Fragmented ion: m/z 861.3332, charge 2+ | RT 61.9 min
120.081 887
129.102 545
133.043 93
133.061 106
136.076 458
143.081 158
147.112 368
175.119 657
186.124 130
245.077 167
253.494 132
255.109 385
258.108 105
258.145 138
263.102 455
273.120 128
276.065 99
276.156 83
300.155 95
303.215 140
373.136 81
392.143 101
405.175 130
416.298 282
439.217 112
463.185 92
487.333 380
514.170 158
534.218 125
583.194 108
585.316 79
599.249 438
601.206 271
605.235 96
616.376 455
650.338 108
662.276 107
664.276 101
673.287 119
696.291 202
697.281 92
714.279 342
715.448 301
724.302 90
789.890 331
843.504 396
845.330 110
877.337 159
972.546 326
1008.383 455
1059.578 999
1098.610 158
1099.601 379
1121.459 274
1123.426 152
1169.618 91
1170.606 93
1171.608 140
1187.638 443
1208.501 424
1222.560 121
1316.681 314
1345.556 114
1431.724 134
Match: DC(+57.02)THSIMYDC(+57.02)YEK
ID confidence: firm
Modifications: carbamidomethylation on C2 and carbamidomethylation on C10; Theoretical neutral mass: 1720.6531 Da; Precursor error: -0.7 ppm; Matched intensity: 35%; Bonds covered: 11 of 12; Source protein: Secreted protein (NEMVEDRAFT_v1g244126, A7SBG0); Residues: 31-43; Residues the ladder does not order: D1-C2
Fragment ions: y1-H2O 129.102, C(cam) immonium 133.043, Y immonium 136.076, y1 147.112, y2-H2O 258.145, b2 276.065, y2 276.156, y3 439.217, b4 514.170, b5-H2O 583.194, y4 599.249, b5 601.206, y10-H2O²⁺ 664.276, y10²⁺ 673.287, b6-H2O 696.291, b6 714.279, b7 845.330, y6 877.337, b8 1008.383, y8 1121.459, b9 1123.426, y9 1208.501, y10 1345.556

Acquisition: Sample origin: Nematostella vectensis. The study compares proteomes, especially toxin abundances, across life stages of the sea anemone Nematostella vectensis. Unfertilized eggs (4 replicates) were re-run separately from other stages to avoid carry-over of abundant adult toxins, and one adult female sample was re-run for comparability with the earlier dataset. Enzyme used for proteolysis: trypsin. Instrument: Q Exactive (fragmentation by HCD).